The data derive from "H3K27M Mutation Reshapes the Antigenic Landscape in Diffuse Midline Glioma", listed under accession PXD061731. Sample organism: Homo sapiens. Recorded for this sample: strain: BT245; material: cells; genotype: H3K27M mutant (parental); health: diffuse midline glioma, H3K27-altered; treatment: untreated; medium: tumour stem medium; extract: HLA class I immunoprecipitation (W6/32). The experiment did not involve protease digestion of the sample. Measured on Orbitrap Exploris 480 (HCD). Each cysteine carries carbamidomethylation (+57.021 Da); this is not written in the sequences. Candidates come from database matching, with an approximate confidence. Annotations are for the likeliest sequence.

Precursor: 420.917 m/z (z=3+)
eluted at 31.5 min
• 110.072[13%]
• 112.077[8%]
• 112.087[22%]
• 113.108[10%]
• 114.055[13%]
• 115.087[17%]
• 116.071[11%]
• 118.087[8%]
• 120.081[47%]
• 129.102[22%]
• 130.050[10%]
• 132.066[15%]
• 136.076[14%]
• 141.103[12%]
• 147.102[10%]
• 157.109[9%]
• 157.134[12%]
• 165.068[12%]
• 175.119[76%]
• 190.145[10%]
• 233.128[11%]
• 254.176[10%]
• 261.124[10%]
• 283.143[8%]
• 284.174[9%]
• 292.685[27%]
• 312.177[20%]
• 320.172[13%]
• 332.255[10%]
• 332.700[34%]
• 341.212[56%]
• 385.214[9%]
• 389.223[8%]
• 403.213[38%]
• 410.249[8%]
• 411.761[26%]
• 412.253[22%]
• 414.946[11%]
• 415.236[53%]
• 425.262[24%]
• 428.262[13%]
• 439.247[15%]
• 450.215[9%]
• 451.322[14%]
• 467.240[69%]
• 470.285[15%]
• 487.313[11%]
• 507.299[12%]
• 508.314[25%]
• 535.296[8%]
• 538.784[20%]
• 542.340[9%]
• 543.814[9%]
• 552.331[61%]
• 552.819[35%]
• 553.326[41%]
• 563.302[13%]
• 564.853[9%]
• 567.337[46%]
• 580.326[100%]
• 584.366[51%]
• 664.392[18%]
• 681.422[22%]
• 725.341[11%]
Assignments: 175.119 = y(1); 487.313 = y(4); 584.366 = y(5); 292.685 = y(5)²⁺; 681.422 = y(6); 341.212 = y(6)²⁺; 552.819 = y(9)²⁺; 320.172 = b(2); 467.240 = b(3); 580.326 = b(4); 543.814 = b(9)²⁺; 157.109 = y(1)-H2O; 470.285 = y(4)-NH3; 567.337 = y(5)-NH3; 284.174 = y(5)-NH3²⁺; 664.392 = y(6)-NH3; 332.700 = y(6)-NH3²⁺; 450.215 = b(3)-NH3; 563.302 = b(4)-NH3; 535.296 = b(9)-NH3²⁺; 439.247 = a(3); 552.331 = a(4); 415.236 = parent-NH3³⁺; 410.249 = int PGVR; 112.087 = R-NH3 immonium; 120.081 = F immonium; 136.076 = Y immonium; 553.326 = y(9)²⁺ 13C
Proposed peptide: RYFLPPGVRR (99%)
Mods: none
Elemental formula: C59H93N19O12
Backbone bonds with an ion: 7 of 9
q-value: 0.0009